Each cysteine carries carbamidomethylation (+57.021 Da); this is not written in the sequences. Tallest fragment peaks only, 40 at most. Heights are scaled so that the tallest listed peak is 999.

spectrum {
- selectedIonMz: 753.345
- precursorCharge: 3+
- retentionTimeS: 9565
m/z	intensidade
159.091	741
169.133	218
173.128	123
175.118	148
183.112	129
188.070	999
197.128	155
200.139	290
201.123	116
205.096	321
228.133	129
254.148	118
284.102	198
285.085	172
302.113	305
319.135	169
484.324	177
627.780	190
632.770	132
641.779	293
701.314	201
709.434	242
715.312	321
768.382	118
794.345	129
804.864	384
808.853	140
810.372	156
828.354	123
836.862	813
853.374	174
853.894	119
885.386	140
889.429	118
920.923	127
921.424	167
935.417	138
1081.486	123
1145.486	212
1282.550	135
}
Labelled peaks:
205.096,y1
319.135,y2
810.372,b6
1145.486,b9
1282.550,b10
641.779,b10++
715.312,b11++
836.862,b13++
885.386,b14++
302.113,y2-NH3
853.894,y14-H2O++
1081.486,b9-CH4SO
632.770,b10-H2O++
828.354,b13-NH3++
169.133,internal PV-CO
197.128,internal PV
254.148,internal GPV
159.091,imm. W
Ranked matches:
1. DFRDYLM(+15.99)STHFWGPVANW: very likely
Modified residues: oxidation on M7 | Molecular formula: C106H140N26O28S | Calculated monoisotopic mass: 2257.0051 Da | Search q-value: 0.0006 | Specificity: one end was not made by the enzyme | Residues whose order the peaks leave open: D1-L6, M7-T9, W12-G13, V15-A16

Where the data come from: Sample: Mus musculus. Conditions of this sample: genotype: wild type. Protein digestion was performed with trypsin. Instrument: Q Exactive Plus; fragmentation: HCD.